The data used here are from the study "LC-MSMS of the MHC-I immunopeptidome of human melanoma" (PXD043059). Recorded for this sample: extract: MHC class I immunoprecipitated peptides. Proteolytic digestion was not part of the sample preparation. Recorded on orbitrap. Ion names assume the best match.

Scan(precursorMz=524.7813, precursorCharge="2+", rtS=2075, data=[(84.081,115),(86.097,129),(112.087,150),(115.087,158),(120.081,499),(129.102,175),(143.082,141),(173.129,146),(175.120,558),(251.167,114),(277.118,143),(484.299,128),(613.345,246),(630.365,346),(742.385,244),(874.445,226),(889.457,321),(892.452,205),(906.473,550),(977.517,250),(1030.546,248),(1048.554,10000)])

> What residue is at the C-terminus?
Arginine, symbol R.

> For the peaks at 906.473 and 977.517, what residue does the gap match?
Here the gap is 71.044, a match for alanine (A) with its residue mass of 71.037.

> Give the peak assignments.
175.120 is y1 +R, 251.167 is y4++ +AVR, 630.365 is y5 +E, 906.473 is y7 +FE, 977.517 is y8 +A, 143.082 is b2 +AA, 874.445 is b8, 484.299 is y4-NH3, 613.345 is y5-NH3, 742.385 is y6-NH3, 889.457 is y7-NH3, 115.087 is a2, 1048.554 is p, 112.087 is imm(R-NH3), 120.081 is imm(F)

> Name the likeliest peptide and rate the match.
AAFEEAVRR
Reliability: 99%

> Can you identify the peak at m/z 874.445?
It is b8 at m/z 874.445: the first 8 residues (AAFEEAVR), charge 1+.

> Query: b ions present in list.
b2 and b8.